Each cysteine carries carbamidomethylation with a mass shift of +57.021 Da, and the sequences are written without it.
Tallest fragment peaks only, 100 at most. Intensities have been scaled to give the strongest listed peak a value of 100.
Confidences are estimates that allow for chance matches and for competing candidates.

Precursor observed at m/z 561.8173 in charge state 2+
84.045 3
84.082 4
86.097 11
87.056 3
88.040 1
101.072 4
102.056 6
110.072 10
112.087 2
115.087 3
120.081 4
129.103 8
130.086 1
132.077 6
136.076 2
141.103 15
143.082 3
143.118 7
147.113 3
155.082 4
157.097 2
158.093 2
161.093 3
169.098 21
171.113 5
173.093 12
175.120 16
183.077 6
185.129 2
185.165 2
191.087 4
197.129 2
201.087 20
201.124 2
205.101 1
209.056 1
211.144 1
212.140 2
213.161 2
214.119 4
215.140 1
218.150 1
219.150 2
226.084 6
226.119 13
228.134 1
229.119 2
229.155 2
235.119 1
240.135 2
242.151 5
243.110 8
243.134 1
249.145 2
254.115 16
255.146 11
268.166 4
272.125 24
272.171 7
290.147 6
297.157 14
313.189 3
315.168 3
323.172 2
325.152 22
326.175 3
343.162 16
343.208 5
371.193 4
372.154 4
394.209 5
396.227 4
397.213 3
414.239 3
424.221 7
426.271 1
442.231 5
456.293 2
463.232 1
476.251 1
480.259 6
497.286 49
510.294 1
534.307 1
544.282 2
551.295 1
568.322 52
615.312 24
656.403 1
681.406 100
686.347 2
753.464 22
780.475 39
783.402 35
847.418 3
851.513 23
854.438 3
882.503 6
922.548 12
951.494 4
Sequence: EAAAVLAPQPR
Certainty: very high
Next best: nothing close
Modified residues: none; Mass error: +0.7 ppm; Intensity explained: 71%; Cleavages seen: 8 of 10; Protein match: Gamma-glutamyl phosphate reductase (proA3, A0ABY3ZBM5); Residues: 20-30; Organism: Streptomyces rimosus; Measured neutral mass: 1121.620 Da; Order not shown by the fragments: E1-A2, P8-Q9
Marked peaks:
mz,ion
175.120,y1 +R
272.171,y2 +P
497.286,y4 +PQ
568.322,y5 +A
681.406,y6 +L
780.475,y7 +V
851.513,y8 +A
922.548,y9 +A
201.087,b2 +EA
272.125,b3 +A
343.162,b4 +A
442.231,b5 +V
158.093,y1-NH3
255.146,y2-NH3
480.259,y4-NH3
551.295,y5-NH3
183.077,b2-H2O
254.115,b3-H2O
325.152,b4-H2O
424.221,b5-H2O
102.056,a1
173.093,a2
315.168,a4
414.239,a5
115.087,int AA-CO
141.103,int AP-CO
143.082,int AA
143.118,int AV-CO
169.098,int AP
171.113,int AV
185.129,int LA
185.165,int VL-CO
213.161,int VL
214.119,int AAA
226.119,int PQ
242.151,int AAV
297.157,int APQ
313.189,int AAAV
323.172,int PQP
394.209,int APQP
84.045,imm E-H2O
86.097,imm L/I
101.072,imm Q
112.087,imm R-NH3

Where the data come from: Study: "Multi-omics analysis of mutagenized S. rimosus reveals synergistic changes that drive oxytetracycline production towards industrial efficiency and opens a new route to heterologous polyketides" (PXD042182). The specimen is from Streptomyces rimosus subsp. rimosus. Sample details: material: cells. Digestion protease: trypsin. Which instrument? Q Exactive HF. Processing: isotope clusters collapsed and converted to charge 1; other peaks left as measured.